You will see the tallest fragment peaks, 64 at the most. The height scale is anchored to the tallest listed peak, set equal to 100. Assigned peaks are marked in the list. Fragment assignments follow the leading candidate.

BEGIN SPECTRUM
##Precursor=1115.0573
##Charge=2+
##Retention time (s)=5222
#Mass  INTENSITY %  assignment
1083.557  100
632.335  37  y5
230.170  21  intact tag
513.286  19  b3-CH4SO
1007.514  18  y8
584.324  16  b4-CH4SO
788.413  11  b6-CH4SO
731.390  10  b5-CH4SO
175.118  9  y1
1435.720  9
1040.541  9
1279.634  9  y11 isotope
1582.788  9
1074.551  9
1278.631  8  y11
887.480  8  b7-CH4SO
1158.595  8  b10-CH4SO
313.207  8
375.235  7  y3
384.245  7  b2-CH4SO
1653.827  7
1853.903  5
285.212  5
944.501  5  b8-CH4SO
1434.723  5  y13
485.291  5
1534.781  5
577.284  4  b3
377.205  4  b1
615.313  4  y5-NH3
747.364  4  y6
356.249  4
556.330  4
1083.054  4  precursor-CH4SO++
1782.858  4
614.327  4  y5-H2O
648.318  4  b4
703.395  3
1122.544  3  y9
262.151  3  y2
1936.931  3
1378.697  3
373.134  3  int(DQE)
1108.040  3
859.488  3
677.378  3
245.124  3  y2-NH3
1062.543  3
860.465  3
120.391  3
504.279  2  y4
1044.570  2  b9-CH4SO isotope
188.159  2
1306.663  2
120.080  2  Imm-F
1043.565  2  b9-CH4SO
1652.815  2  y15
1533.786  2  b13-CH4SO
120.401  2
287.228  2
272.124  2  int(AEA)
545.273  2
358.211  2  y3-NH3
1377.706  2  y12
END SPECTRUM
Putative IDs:
#1 (+229.16)-M(+15.99)AEAFGVGVDFIDQELSR (confidence 99%)
PTMs: a TMT 6/10/11-plex tag on the N-terminus and oxidation on M1
Formula: C95[13C]4H154N23[15N]O32S
Share of listed intensity explained: 54%
Bond coverage: 14 of 17
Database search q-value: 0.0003
Protein's organism: Mus musculus
Measured neutral mass: 2228.100 Da
Specificity: one end was not made by the enzyme
Order not fixed by the main ion series: A2-E3, G8-V9, F11-I12

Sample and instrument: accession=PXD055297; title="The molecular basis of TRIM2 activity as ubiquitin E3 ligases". The study covers Homo sapiens and Mus musculus. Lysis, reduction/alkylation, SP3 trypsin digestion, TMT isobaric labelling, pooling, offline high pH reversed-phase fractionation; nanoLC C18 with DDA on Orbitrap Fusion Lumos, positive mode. Recorded for this sample: method: TMT isobaric labelling, high pH reversed-phase fractionation, nanoLC-MS/MS DDA; fraction: fraction 10. The digesting enzyme was trypsin. Fragmentation | HCD.